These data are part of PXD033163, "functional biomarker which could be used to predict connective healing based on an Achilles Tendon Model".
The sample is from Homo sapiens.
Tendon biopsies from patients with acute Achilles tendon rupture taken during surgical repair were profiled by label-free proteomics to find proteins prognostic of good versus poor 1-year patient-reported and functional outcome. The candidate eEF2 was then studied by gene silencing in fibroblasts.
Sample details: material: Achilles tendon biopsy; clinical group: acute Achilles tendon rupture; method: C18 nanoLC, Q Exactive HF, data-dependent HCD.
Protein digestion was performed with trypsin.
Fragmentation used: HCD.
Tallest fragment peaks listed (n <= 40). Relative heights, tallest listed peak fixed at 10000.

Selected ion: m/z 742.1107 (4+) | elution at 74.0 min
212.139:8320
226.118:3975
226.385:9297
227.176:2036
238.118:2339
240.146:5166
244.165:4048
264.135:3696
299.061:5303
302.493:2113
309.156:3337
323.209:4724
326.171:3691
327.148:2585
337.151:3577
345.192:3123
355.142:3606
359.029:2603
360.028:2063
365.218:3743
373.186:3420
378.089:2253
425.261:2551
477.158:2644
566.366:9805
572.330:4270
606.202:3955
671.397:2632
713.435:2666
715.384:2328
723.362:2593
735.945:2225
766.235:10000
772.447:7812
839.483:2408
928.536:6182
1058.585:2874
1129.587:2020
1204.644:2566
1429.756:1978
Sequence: (+57.02)-C(+57.02)C(+57.02)VEC(+57.02)PPC(+57.02)PAPPVAGPSVFLFPPKPK
Match confidence: 40%
Measured neutral mass: 2964.414 Da
Fragment annotation: 226.118 int AGP | 244.165 y(2) | 323.209 int PPK | 355.142 int C(+57.02)PP | 365.218 int APPV | 378.089 b(2) | 477.158 b(3) | 566.366 y(5) | 606.202 b(4) | 713.435 y(6) | 766.235 b(5) | 839.483 y(16)++